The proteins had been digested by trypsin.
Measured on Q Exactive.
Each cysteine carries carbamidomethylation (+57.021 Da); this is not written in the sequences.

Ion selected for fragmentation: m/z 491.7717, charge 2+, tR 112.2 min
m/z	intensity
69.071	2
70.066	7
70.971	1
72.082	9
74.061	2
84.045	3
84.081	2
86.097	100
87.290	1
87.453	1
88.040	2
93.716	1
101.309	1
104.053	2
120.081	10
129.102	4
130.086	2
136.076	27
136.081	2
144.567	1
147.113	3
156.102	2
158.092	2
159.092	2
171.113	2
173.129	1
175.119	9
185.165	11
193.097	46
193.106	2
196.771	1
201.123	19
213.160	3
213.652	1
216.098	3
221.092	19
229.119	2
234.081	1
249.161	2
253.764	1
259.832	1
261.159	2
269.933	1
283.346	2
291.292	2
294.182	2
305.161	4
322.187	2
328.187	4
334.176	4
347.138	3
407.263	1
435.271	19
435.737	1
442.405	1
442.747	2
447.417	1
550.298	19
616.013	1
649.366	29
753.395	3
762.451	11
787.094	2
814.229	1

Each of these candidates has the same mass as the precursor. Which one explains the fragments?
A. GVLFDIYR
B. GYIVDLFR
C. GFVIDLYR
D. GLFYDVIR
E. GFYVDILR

B
The b and y ions that match come to 1 for A, 8 for B, 1 for C, 2 for D and 1 for E.

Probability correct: 0.99
Fragment assignments:
| m/z | ion |
|---|---|
| 72.082 | imm(V) |
| 86.097 | imm(L/I) |
| 88.040 | imm(D) |
| 120.081 | imm(F) |
| 136.076 | imm(Y) |
| 158.092 | y1-NH3+ |
| 175.119 | y1+ |
| 185.165 | int IV-CO |
| 193.097 | a2+ |
| 201.123 | int DL-CO |
| 213.160 | int IV |
| 221.092 | b2+ |
| 229.119 | int DL |
| 261.159 | int LF |
| 305.161 | y2-NH3+ |
| 322.187 | y2+ |
| 328.187 | int IVD |
| 334.176 | b3+ |
| 435.271 | y3+ |
| 550.298 | y4+ |
| 649.366 | y5+ |
| 762.451 | y6+ |